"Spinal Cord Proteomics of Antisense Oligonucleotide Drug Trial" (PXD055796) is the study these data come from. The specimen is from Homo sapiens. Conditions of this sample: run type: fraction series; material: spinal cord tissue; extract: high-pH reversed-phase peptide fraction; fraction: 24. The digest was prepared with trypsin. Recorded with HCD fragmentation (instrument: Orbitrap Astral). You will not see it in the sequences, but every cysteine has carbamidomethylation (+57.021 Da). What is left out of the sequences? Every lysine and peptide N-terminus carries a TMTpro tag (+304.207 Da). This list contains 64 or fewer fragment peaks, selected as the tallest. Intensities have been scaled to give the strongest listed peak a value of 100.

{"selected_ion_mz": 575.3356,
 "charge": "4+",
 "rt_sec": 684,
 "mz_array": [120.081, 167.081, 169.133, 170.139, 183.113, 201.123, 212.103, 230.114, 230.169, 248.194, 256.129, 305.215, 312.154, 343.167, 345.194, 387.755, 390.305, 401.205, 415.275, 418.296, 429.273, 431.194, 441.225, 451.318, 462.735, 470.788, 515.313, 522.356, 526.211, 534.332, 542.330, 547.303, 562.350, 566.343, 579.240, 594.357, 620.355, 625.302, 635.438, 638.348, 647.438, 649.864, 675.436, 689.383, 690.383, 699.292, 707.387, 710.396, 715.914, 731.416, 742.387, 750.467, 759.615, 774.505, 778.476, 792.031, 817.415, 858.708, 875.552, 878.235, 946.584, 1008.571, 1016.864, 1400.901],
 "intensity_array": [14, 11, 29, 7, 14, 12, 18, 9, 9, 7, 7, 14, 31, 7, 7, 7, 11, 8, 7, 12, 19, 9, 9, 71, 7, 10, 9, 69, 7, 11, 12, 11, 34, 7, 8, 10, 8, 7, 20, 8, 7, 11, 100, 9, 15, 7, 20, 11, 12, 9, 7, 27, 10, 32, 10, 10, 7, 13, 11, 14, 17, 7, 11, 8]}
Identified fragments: [(183.113, "internal VT-18"), (201.123, "internal VT"), (212.103, "internal AAS-18"), (230.114, "internal AAS"), (305.215, "cleaved tag"), (312.154, "internal PVD"), (390.305, "a1"), (418.296, "b1"), (431.194, "internal SM[Oxidation]PV"), (451.318, "y1"), (522.356, "y2"), (562.350, "b3"), (635.438, "y3"), (647.438, "a4"), (675.436, "b4"), (750.467, "y4"), (774.505, "b5"), (875.552, "b6"), (946.584, "y6")]
Peptide candidates:
1. ISGLVTTAASM[Oxidation]PVDIAK	98%
Elemental formula: C89[13C]14H178N20[15N]4O31S
Bonds covered: 10 of 16
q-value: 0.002
Measured neutral mass: 2297.313 Da
Cleavage: one end was not made by the enzyme
Order not fixed by the main ion series: S2-G3, T7-M11, P12-V13